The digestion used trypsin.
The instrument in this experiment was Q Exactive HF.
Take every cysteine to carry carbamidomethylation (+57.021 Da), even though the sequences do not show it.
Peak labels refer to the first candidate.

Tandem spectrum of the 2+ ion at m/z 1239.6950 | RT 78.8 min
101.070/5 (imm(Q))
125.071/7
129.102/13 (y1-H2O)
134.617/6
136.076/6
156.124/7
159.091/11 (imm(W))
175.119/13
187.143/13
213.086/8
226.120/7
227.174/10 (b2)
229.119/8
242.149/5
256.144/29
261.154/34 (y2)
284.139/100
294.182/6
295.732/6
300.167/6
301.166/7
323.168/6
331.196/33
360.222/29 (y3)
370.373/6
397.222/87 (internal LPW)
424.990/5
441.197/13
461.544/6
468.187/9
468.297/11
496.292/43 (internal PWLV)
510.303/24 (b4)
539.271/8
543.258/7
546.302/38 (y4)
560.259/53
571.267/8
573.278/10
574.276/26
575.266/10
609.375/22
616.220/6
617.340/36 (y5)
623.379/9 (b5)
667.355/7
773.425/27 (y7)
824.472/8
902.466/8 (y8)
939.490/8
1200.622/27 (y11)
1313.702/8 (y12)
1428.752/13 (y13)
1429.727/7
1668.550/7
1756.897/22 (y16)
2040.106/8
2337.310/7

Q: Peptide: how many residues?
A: Residues: 22.

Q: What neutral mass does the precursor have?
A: It comes to 2477.375 Da, via (m/z − 1.00728) × 2.

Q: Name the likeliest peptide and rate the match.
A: ILPWLVSQLDLGQLEGVAWVNK
How sure: confident, 99%

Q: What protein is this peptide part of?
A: Interferon regulatory factor 3 (IRF3, Q14653), residues 8 to 29.